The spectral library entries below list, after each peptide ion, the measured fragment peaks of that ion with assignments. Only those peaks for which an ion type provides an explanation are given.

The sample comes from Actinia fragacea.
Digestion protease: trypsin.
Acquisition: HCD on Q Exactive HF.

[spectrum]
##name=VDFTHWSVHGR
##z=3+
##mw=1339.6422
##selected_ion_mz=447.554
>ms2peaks
110.071 : 705 [imm(H)]
120.080 : 351 [imm(F)]
159.091 : 200 [imm(W)]
175.118 : 304 [y1]
187.107 : 250 [a2]
215.102 : 136 [b2]
232.139 : 117 [y2]
369.197 : 247 [y3]
439.720 : 396 [y7^2]
490.240 : 145 [y8^2]
501.206 : 191 [internal DFTH]
555.297 : 552 [y5]
621.289 : 296 [y10^2]
741.374 : 999 [y6]
878.429 : 175 [y7]
Confidence in the match: 99%

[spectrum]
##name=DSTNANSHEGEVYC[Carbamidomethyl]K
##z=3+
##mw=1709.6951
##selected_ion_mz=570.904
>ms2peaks
102.055 : 166 [imm(E)]
110.071 : 688 [imm(H)]
129.102 : 999 [y1-18]
130.086 : 218 [y1-17]
133.042 : 254 [imm(C(cam))]
136.075 : 522 [imm(Y)]
147.112 : 554 [y1]
161.091 : 109 [internal ST-28]
171.076 : 165 [internal ST-18]
175.071 : 911 [a2]
185.055 : 214 [b2-18]
186.087 : 138 [internal NA]
189.087 : 109 [internal ST]
203.066 : 365 [b2]
216.097 : 214 [internal TN]
225.098 : 122 [internal SH]
286.101 : 177 [b3-18]
289.131 : 106 [y2-18]
300.131 : 80 [internal NAN]
307.142 : 665 [y2]
400.143 : 84 [b4-18]
470.205 : 589 [y3]
511.220 : 176 [y8^2]
554.738 : 142 [y9^2]
569.272 : 207 [y4]
611.758 : 227 [y10^2]
647.277 : 432 [y11^2]
695.783 : 182 [y12-17^2]
704.294 : 249 [y12^2]
704.796 : 284 [y12^2 iso1]
746.312 : 132 [y13-17^2]
754.822 : 171 [y13^2]
884.379 : 424 [y7]
1021.435 : 208 [y8]
1108.461 : 137 [y9]
Confidence in the match: 99%

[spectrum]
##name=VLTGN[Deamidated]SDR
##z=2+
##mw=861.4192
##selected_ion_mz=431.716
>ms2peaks
175.118 : 326 [y1]
185.164 : 853 [a2]
213.158 : 235 [b2]
377.176 : 599 [y3]
492.202 : 315 [y4]
549.223 : 386 [y5]
650.270 : 999 [y6]
763.350 : 132 [y7]
Confidence in the match: 99%